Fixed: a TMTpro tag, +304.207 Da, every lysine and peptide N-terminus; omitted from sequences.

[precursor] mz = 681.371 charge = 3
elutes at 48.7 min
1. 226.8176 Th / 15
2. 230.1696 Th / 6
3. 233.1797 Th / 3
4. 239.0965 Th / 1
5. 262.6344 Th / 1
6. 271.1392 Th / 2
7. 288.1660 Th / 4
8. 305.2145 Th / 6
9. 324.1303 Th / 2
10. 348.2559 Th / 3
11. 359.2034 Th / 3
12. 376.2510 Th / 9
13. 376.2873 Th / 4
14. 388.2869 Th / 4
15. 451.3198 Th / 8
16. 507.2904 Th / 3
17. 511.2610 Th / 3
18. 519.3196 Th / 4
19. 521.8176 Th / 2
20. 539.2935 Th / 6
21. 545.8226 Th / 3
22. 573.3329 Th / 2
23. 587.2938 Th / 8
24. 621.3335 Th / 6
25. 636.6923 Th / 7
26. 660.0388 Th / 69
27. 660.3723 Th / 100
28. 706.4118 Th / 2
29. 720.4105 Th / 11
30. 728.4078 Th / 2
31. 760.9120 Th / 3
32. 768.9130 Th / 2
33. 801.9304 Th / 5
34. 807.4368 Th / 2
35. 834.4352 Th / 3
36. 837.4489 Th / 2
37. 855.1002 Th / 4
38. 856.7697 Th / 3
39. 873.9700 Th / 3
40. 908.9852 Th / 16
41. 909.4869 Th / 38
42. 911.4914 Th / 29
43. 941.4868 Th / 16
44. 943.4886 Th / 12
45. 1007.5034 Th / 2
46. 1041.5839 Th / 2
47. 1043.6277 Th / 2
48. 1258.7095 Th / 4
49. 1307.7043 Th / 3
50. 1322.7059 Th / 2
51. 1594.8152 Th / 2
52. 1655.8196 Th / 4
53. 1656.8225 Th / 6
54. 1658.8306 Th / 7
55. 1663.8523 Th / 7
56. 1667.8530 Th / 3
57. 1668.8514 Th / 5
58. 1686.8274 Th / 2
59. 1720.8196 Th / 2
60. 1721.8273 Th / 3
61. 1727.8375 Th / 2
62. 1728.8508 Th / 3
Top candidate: AMNVSEAKPM(ox)AP(ox)R [0.35]
Precursor neutral mass: 2041.091 Da
Peak assignments:
288.1660	y2 +P(ox)R
359.2034	y3 +A
1322.7059	y9
376.2510	b1 +A
507.2904	b2 +M
621.3335	b3 +N
807.4368	b5 +VS
271.1392	y2-NH3
539.2935	y5-CH4SO
1258.7095	y9-CH4SO
348.2559	a1
660.0388	parent-CH4SO+++
305.2145	cleaved tag
660.3723	parent-CH4SO+++ 13C

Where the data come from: The protease used was trypsin. Mass spectrometer used: Orbitrap Fusion Lumos.